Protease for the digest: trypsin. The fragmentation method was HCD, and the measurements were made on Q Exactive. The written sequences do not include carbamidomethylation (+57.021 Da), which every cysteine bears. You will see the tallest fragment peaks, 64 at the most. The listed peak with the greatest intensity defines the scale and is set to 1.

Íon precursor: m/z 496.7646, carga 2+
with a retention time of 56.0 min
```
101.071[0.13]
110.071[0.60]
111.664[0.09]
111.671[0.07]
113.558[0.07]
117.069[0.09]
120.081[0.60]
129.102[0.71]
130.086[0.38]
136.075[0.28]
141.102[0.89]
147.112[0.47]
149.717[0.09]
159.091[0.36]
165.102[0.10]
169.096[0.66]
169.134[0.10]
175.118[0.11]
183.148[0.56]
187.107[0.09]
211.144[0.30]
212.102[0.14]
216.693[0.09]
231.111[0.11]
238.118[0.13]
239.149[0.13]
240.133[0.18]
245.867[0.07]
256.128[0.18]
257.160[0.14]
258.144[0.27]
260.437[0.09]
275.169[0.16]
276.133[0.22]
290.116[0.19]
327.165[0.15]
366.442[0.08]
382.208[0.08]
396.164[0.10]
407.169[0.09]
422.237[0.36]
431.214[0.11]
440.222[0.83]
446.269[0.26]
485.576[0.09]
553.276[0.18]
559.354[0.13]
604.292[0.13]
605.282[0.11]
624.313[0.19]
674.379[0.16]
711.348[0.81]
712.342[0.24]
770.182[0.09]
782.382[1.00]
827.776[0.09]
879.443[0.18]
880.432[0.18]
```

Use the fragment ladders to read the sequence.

Precursor: m/z 496.7646; charge: 2+; neutral mass: 991.515 Da.

From a start of water plus a proton (19.018), the y ions read from the C-terminal end:
y1 147.112: +128.094 = K
y2 275.169: +128.057 = Q
y3 422.237: +147.068 = F
y4 553.276: +131.039 = M
y5 624.313: +71.037 = A
y6 711.348: +87.035 = S
y7 782.382: +71.034 = A
y8 879.443: +97.061 = P
From the last y ion up to MH+: 113.08 = L/I

The peptide in the match is LPASAMFQK, at 991.516 Da by calculation. The ladders do not distinguish L from I.

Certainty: 99%
Peak assignments:
147.112 y1
275.169 y2
422.237 y3
553.276 y4
624.313 y5
711.348 y6
782.382 y7
879.443 y8
440.222 y8^2
211.144 b2
129.102 y1-18
130.086 y1-17
257.160 y2-18
258.144 y2-17
431.214 y8-18^2
183.148 a2
141.102 internal-PA-28
169.096 internal-PA
238.118 internal-PAS-18
256.128 internal-PAS
276.133 internal-FQ
290.116 internal-SAM
327.165 internal-PASA
407.169 internal-MFQ
101.071 immonium Q
120.081 immonium F